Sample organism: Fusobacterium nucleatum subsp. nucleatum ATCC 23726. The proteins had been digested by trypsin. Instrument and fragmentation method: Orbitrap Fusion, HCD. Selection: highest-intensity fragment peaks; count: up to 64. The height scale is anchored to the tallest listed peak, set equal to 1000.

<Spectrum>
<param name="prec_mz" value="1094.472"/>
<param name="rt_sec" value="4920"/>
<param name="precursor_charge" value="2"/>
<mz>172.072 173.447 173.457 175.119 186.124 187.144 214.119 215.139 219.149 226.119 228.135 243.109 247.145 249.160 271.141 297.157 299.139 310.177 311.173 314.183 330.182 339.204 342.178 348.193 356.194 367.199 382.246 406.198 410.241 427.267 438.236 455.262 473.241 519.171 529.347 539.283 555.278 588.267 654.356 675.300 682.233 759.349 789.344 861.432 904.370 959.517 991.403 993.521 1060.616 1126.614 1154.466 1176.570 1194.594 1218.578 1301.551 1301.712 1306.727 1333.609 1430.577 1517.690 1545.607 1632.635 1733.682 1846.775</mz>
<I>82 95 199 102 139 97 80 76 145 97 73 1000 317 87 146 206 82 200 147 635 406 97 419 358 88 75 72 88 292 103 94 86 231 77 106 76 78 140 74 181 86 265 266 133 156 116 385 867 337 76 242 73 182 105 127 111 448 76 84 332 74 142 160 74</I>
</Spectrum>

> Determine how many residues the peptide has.
Its length is 19 residues.

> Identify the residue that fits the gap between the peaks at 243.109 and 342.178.
A difference of 99.069 is observed; it matches valine (V), residue mass 99.068.

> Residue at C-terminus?
Lysine, K.

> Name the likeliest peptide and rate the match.
1. AGNVLTSDEFYSDNSDYYK (confidence 0.99)

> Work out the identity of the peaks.
  243.11 b3
  314.18 a4
  342.18 b4
  991.40 y8
  789.34 y6
  1154.47 y9
  473.24 y3
  310.18 y2
  675.30 y5
  1733.68 y14
  904.37 y7
  271.14 GNV internal
  1632.64 y13
  588.27 y4
  427.27 a5
  438.24 b5-NH3
  455.26 b5
  1430.58 y11
  539.28 b6-NH3
  1545.61 y12
  1846.78 y15

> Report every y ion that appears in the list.
y2, y3, y4, y5, y6, y7, y8, y9, y11, y12, y13, y14 and y15.

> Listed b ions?
b3, b4 and b5.

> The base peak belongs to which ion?
That's b3 at m/z 243.109, in other words the first 3 residues (AGN), charge 1+.

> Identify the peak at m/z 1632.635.
The annotation at m/z 1632.635 is y13, which stands for the last 13 residues (SDEFYSDNSDYYK), charge 1+.